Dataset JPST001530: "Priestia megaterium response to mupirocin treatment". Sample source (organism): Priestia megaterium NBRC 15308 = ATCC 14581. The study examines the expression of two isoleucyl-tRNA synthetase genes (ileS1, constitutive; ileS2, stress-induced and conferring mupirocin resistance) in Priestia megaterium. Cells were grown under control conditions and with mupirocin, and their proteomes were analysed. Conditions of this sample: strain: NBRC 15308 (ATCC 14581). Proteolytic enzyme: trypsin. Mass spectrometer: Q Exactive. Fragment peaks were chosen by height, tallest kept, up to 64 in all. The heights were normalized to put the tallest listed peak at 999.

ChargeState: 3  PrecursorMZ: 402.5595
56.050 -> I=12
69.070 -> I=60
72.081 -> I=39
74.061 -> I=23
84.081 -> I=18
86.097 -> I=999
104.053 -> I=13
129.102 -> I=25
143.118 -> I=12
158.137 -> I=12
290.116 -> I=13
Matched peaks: a(1) (74.061); Imm-L/I (86.097)
Match: TGTELYRPLR
Certainty: 60%
Observed mass: 1204.657 Da